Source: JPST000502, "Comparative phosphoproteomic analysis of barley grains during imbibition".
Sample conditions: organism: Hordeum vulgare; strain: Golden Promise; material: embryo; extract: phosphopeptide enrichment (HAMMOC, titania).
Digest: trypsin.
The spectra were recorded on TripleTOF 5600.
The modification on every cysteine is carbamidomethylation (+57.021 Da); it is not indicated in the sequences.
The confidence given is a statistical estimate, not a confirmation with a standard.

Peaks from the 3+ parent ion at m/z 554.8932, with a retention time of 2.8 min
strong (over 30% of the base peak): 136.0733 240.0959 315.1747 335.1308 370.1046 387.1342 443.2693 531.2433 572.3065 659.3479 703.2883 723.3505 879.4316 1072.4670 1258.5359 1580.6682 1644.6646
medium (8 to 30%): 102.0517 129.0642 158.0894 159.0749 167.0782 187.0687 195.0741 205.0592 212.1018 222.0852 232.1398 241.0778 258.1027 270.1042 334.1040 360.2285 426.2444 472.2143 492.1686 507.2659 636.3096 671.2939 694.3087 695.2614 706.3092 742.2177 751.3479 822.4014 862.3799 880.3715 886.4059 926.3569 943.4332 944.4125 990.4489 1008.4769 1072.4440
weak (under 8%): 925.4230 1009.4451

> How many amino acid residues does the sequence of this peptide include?
The peptide has 14 residues.

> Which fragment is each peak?
* 360.2285 = y3
* 507.2659 = y4
* 636.3096 = y5
* 723.3505 = y6
* 886.4059 = y7
* 943.4332 = y8
* 472.2143 = y8²⁺
* 1072.4670 = y9
* 1258.5359 = y11
* 703.2883 = y12²⁺
* 443.2693 = y4-CH4SO
* 659.3479 = y6-CH4SO
* 706.3092 = y6-NH3
* 822.4014 = y7-CH4SO
* 879.4316 = y8-CH4SO
* 925.4230 = y8-H2O
* 1008.4769 = y9-CH4SO
* 240.0959 = b2-H2O
* 241.0778 = b2-NH3
* 387.1342 = b3-H2O
* 334.1040 = internal M(+15.99)GE
* 136.0733 = imm. Y

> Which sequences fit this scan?
#1 EQM(+15.99)GEEGYSEM(+15.99)GRK (near certain, 99%)

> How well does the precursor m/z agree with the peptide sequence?
Against the calculated m/z of 554.8960, the error is -5.0 ppm.

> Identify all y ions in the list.
y3, y4, y5, y6, y7, y8, y9, y11 and y12.